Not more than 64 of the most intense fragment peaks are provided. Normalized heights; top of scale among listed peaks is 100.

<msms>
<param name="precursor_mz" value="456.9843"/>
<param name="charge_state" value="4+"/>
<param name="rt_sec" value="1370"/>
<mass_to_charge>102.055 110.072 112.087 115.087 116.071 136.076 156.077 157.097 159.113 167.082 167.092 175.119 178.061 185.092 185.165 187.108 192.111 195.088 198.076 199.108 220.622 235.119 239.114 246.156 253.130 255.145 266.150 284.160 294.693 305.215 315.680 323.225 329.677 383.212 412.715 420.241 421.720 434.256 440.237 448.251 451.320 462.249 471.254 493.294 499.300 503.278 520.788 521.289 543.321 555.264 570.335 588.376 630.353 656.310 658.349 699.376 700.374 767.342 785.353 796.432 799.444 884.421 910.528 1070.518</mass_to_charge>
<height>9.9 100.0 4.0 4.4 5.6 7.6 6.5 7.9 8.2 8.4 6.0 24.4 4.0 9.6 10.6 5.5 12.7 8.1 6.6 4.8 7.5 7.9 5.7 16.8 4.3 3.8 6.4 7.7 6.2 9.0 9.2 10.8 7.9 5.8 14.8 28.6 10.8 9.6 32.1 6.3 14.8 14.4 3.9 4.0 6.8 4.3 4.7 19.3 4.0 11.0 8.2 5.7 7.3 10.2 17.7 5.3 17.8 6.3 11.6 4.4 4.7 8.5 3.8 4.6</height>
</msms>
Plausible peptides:
1. [TMTpro]-DTHPSVVETDGHAR	near certain
Monoisotopic mass: 1823.9087 Da; Error: -0.3 ppm; Matched intensity: 74%; Bond coverage: 13 of 13; Residues whose order the peaks leave open: none
Annotation:
ion	m/z
imm(E)	102.055
imm(H)	110.072
imm(R-NH3)	112.087
int(PS-CO)	157.097
int(SV-CO)	159.113
int(PS-H2O)	167.082
int(GH-CO)	167.092
y1	175.119
int(PS)	185.092
int(SV)	187.108
y3++	192.111
int(GH)	195.088
y4++	220.622
int(HP)	235.119
int(TH)	239.114
y2	246.156
int(PSV-H2O)	266.150
int(PSV)	284.160
tag ion	305.215
b3++	329.677
y3	383.212
b5-H2O++	412.715
b1	420.241
b5++	421.720
y4	440.237
b6-H2O++	462.249
b6++	471.254
a2	493.294
b2-H2O	503.278
b7++	520.788
b2	521.289
y5	555.264
a3	630.353
y6	656.310
b3	658.349
y7-H2O	767.342
y7	785.353
y8	884.421
y10	1070.518

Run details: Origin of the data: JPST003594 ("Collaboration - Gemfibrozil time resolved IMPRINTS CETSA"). The sample analysed here came from Homo sapiens. Sample details: strain: PC3; fraction: 17. Proteins were cut into peptides with trypsin. For these measurements the instrument was Q Exactive and fragmentation was done by HCD.